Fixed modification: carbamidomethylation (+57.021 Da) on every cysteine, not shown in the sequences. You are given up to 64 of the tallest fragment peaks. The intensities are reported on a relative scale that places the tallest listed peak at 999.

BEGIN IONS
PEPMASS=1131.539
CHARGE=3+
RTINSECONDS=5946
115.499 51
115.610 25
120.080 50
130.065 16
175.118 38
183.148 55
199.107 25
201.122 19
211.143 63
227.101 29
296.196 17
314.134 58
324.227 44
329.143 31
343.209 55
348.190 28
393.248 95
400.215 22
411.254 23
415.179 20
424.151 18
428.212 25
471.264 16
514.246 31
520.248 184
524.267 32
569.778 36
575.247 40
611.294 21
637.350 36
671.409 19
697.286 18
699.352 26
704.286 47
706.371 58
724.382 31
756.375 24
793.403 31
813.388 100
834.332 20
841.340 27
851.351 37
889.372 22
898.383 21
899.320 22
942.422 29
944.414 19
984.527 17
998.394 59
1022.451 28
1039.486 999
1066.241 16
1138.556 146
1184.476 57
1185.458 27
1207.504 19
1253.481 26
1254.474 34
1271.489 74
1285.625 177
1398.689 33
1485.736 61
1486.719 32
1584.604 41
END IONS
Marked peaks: {"Imm-F": 120.080, "y1": 175.118, "PL-CO internal": 183.148, "PT internal": 199.107, "LS internal": 201.122, "PL internal": 211.143, "PE internal": 227.101, "PTD internal": 314.134, "PLL internal": 324.227, "b3": 329.143, "y3": 343.209, "SLF internal": 348.190, "a4": 400.215, "M[Oxidation]EF internal": 424.151, "b4": 428.212, "y4": 471.264, "y11++": 520.248, "PTDPL internal": 524.267, "y12++": 569.778, "b5": 575.247, "PTDPLL internal": 637.350, "PLLSLF internal": 671.409, "y7": 699.352, "b6": 704.286, "y8": 756.375, "y9": 813.388, "b7-NH3": 834.332, "b7": 851.351, "y10": 942.422, "b8": 998.394, "y11-NH3": 1022.451, "y11": 1039.486, "y12": 1138.556, "b9": 1184.476, "b10-CH4SO": 1207.504, "b10-H2O": 1253.481, "b10-NH3": 1254.474, "b10": 1271.489, "y13": 1285.625, "y14": 1398.689, "y15": 1485.736, "b13": 1584.604}
Peptide call: VDNVM[Oxidation]EFM[Oxidation]WSPTDPLLSLFVPEGGGGNQPAR [almost certain]
PTMs: oxidation on M5 and oxidation on M8; Formula: C150H226N38O48S2; Monoisotopic mass: 3391.5853 Da; Intensity explained: 82%; Organism: Marchantia polymorpha; Measured neutral mass: 3391.595 Da; Residues whose order the peaks leave open: V1-N3, P11-D13, P14-L16, G25-N27, P29-A30

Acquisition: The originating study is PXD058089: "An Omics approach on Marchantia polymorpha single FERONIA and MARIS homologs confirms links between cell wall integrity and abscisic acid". The biological source of the sample is Marchantia polymorpha. Protease used: trypsin. Spectra from Q Exactive Plus, fragmentation method HCD.